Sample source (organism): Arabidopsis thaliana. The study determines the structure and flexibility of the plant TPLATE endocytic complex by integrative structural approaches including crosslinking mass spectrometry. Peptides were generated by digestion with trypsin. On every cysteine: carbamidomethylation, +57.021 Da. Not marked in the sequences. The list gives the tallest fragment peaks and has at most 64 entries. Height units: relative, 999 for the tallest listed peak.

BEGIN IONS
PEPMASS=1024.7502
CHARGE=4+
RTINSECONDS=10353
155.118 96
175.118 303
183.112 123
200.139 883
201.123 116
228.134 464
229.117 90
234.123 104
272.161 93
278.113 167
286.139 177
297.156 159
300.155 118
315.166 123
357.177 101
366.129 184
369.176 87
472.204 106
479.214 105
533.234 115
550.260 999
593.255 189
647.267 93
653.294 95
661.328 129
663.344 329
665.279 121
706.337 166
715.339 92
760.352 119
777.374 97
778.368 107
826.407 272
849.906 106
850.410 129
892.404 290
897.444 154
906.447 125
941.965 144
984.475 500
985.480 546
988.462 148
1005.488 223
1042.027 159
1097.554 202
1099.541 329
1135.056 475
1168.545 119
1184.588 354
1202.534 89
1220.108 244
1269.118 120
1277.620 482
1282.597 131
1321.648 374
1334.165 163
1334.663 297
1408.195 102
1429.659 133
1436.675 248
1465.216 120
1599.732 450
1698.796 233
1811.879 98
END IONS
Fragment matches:
- y1+ +R, 175.118
- y4+ +PYD, 550.260
- y5+ +L, 663.344
- y6+ +Y, 826.407
- y7+ +A, 897.444
- y8+ +S, 984.475
- y9+ +I, 1097.554
- y10+ +S, 1184.588
- y11+ +H, 1321.648
- y11++, 661.328
- y12+ +D, 1436.675
- y13+ +Y, 1599.732
- y14+ +V, 1698.796
- y14++, 849.906
- y15+ +L, 1811.879
- y15++, 906.447
- y16++ +A, 941.965
- y17++ +S, 985.480
- y18++ +L, 1042.027
- y19++ +D, 1099.541
- y20++ +A, 1135.056
- y22++ +GL, 1220.108
- y23++ +D, 1277.620
- y24++ +I, 1334.165
- b2+ +NI, 228.134
- b3+ +S, 315.166
- b5+ +YD, 593.255
- b6+ +I, 706.337
- b7+ +A, 777.374
- b8+ +D, 892.404
- b9+ +L, 1005.488
- b10+ +Y, 1168.545
- b11+ +N, 1282.597
- b12+ +F, 1429.659
- y4-NH3+, 533.234
- y23-NH3++, 1269.118
- b3-H2O+, 297.156
- b7-NH3+, 760.352
- b9-NH3+, 988.462
- a2+, 200.139
- int. IS-H2O, 183.112
- int. IS, 201.123
- int. DI, 229.117
- int. LSA, 272.161
- int. YN, 278.113
- int. IDG, 286.139
- int. DIA, 300.155
- int. DGLA, 357.177
- int. SYD, 366.129
- int. ISYD, 479.214
- y14++ 13C, 850.410
- y24++ 13C, 1334.663
Best candidate: NISYDIADLYNFIDGLADLSALVYDHSISAYLPYDR (prob. 99%)
Mods: none | Elemental formula: C188H275N43O60 | Calculated mass: 4094.9789 Da | Error: -1.8 ppm | Explained intensity: 91% | Cleavages seen: 30 of 35 | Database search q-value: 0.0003 | Protein: Enhancer of rudimentary homolog (At5g10810, Q96319)